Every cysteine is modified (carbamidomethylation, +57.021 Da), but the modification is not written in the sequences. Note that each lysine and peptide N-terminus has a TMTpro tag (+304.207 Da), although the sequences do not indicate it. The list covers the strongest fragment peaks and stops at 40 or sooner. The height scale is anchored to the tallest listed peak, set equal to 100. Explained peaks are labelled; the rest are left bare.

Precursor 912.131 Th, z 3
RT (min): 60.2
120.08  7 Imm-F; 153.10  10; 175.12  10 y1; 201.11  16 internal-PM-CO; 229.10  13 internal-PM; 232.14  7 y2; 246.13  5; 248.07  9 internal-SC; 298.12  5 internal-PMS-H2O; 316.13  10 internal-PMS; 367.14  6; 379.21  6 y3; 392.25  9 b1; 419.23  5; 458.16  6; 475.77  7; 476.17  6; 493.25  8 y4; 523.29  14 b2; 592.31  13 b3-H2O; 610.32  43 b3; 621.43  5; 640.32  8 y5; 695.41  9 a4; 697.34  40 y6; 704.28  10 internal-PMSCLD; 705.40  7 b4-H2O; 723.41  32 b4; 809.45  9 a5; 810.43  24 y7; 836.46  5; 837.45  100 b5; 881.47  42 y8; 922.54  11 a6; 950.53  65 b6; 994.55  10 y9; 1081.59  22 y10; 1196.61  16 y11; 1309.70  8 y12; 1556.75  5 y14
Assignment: SMSINLPMSCLDSIALGFNFGR (0.99)
Modifications: only the fixed ones | Formula: C113[13C]7H193N29[15N]2O35S3 | Matched intensity: 91% | Backbone bonds with an ion: 19 of 21 | Measured neutral mass: 2733.371 Da

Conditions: Taxonomy: Mus musculus. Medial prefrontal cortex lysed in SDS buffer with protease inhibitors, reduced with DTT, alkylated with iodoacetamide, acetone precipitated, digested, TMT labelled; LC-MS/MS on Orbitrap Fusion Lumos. Sample details: material: medial prefrontal cortex. The proteins underwent trypsin digestion. Instrument used: Orbitrap Fusion Lumos.